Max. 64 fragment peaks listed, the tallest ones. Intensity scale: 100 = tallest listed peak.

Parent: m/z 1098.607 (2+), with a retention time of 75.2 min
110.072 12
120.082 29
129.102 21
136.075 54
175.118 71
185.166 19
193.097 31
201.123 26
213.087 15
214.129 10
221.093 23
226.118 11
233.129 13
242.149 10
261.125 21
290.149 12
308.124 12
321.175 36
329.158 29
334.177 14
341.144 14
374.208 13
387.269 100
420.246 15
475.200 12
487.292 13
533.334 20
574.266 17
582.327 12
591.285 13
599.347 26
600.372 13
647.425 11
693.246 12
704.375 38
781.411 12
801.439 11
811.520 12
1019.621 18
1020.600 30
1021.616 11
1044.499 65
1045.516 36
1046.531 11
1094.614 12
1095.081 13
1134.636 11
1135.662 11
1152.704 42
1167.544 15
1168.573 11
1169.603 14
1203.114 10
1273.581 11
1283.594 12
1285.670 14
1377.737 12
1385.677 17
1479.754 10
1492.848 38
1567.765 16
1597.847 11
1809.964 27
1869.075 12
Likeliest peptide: GRDYVIPQDVIEVIPDVLR (99%)
Cleavages seen: 10 of 18
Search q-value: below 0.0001
From protein: Chaperone MoxR1 (moxR1, Q79FN7)
Location: 304-322
Stretches of unproven order: G1-R2, Y4-V5, Q8-D9, V10-E12, V13-I14, P15-D16, V17-L18
Assignments:
- imm. Y, 136.075
- y1, 175.118
- int PD, 213.087
- b2, 214.129
- int PQ, 226.118
- b3, 329.158
- int PQD, 341.144
- y3, 387.269
- b4-NH3, 475.200
- b5-NH3, 574.266
- y5-NH3, 582.327
- b5, 591.285
- y5, 599.347
- b6, 704.375
- b7, 801.439
- y7, 811.520
- b9, 1044.499
- y10-NH3, 1135.662
- y10, 1152.704
- y13, 1492.848
- b14, 1597.847
- b16, 1809.964

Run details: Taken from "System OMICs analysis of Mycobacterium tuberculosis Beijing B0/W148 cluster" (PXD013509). Source species: Mycobacterium tuberculosis. Sample details: material: cells; medium: Middlebrook 7H9 with OADC; extract: whole-cell lysate, in-gel trypsin digest. The digestion used trypsin. Data acquired on Q Exactive.